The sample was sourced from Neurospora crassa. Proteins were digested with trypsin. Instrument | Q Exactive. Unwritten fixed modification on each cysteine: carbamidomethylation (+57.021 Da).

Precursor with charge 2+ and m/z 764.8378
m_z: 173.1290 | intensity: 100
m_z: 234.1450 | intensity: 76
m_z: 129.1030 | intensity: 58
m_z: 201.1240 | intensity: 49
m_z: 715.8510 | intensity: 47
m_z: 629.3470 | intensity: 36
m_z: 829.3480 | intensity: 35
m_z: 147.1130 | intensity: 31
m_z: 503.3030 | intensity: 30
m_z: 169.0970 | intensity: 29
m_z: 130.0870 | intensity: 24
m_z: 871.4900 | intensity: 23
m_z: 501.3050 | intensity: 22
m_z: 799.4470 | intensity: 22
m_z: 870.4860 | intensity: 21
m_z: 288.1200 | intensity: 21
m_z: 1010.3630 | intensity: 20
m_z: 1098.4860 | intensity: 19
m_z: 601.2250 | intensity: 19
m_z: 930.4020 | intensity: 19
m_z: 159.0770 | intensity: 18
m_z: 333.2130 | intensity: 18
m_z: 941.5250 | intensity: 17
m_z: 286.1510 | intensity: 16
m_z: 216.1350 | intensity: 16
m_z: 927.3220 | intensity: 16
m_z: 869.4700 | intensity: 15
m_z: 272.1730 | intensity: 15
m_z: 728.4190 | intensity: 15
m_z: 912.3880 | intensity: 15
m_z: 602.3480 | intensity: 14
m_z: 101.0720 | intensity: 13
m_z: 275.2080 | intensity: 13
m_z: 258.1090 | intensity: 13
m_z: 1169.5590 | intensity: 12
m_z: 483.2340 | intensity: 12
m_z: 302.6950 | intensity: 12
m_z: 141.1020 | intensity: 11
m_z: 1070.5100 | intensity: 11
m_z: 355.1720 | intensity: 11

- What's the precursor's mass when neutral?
  Take the m/z, subtract 1.00728, multiply what remains by 2, and you get 1527.661 Da.

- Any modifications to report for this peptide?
  Yes, modified as follows: phosphorylation on S3.

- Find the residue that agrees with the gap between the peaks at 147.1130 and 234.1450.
  The difference is 87.0320, which corresponds to serine (S), residue mass 87.0320.

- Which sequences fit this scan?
  RES[Phospho]MDIDTPAVSK
Reliability: confident, 99%

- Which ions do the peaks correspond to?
  y2 234.1450, y1-H2O 129.1030, precursor-H3PO4^2 715.8510, b7-H3PO4 829.3480, y1 147.1130, y1-NH3 130.0870, y5 501.3050, b8-H2O 1010.3630, b10-H3PO4 1098.4860, b8-H3PO4 930.4020, y3 333.2130, b2 286.1510, y2-H2O 216.1350, b7 927.3220, y6 602.3480, b3-H3PO4 355.1720

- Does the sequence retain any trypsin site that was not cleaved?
  1, located after R1.

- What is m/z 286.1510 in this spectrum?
  At m/z 286.1510 the ion is b2, which denotes the first 2 residues (RE), charge 1+.

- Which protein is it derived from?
  26S proteasome regulatory subunit RPN2 (rpn-2, Q7S0G3), residues 932 to 944.